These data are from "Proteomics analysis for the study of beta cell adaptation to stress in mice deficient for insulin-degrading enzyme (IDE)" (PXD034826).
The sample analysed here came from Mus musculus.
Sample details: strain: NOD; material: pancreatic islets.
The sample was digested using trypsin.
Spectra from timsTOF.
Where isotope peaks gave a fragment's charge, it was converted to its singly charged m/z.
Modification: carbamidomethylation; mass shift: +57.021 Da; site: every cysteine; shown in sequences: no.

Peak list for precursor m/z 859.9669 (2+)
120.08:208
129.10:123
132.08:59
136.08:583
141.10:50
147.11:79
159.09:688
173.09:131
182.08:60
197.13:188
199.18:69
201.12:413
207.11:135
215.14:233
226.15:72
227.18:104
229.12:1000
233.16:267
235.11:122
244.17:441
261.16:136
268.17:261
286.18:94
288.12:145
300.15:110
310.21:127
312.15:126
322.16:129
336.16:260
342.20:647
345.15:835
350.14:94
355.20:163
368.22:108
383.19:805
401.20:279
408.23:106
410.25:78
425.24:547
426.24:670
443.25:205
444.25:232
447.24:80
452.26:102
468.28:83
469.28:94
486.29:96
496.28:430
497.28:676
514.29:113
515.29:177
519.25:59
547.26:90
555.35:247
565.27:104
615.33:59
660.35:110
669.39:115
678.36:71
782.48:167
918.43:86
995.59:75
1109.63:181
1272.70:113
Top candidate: FIWYNNVINPTLPK
Reliability: very strong
Modified residues: none
Theoretical neutral mass: 1717.9192 Da
Mass error: +0.0 ppm
Intensity explained: 25%
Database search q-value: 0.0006
Source protein: Pancreatic triacylglycerol lipase (Pnlip, Q6P8U6)
Protein positions: 417-430
Protein's organism: Mus musculus
Neutral mass: 1717.919 Da
Residues the ladder does not order: F1-I2, N6-V7, P10-L12
Identified fragments: 120.08 imm(F); 129.10 y1-H2O; 136.08 imm(Y); 147.11 y1; 159.09 imm(W); 226.15 y2-H2O; 233.16 a2; 244.17 y2; 261.16 b2; 447.24 b3; 555.35 y5; 669.39 y6; 782.48 y7; 995.59 y9; 1109.63 y10; 1272.70 y11